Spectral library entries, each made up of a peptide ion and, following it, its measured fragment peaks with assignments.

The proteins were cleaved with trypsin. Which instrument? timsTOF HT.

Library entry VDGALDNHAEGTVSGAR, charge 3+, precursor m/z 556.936
244.095=3 int. DGA
390.210=4 y4
489.273=3 y5
540.242=4 b11(2+)
549.769=6 y11(2+)
599.275=3
607.766=2
608.274=3
647.355=3 y7
664.308=3
699.340=5 y14(2+)
710.837=3
719.316=3
723.834=2
729.348=3
776.349=2
776.364=2 y16-H2O(2+)
776.389=7 y8
786.387=3
794.333=3
809.354=2
847.427=5 y9
847.441=3
984.486=7 y10
1213.562=29 y12
1326.640=35 y13
1398.684=9
1436.663=15
1454.707=100 y15
1533.695=7
1552.711=15 y16-NH3
1569.733=82 y16
1668.797=18 precursor
Assignment confidence: high

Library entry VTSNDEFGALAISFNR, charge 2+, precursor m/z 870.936
317.115=2
418.159=3 int. TSND
436.229=5 y3
499.213=2 b5-H2O
517.224=5 b5
523.262=51 y4
547.204=2
591.279=2
593.219=2
619.784=2
628.252=4 b6-H2O
629.243=5 b6-NH3
636.350=16 y5
646.272=8 b6
647.267=2
679.327=3
694.269=3
707.385=26 y6
709.379=2
759.336=3
759.847=17
765.338=4 a7
770.867=4 y14(2+)
775.327=3 b7-H2O
776.307=3 b7-NH3
792.895=2
793.344=6 b7
800.340=2
806.889=2
820.468=11 y7
821.899=3
822.325=2
850.357=2 b8
852.930=2
862.915=5
862.932=4
891.509=6 y8
904.380=3 b9-NH3
921.402=4 b9
922.394=2
948.526=24 y9
951.528=2
1017.466=2 b10-NH3
1034.481=4 b10
1035.482=4 b10 iso1
1087.493=2 b11-H2O
1095.592=14 y10
1105.519=3 b11
1128.513=2
1218.597=6 b12
1224.626=5 y11
1453.701=2
1453.712=3 y13
1540.748=9 y14
1609.739=2
1623.774=2 y15-H2O
1641.803=4 y15
1722.844=17
1726.827=8
1727.805=7
1738.783=2
1740.860=100 precursor
1742.766=2
1745.828=15
Assignment confidence: high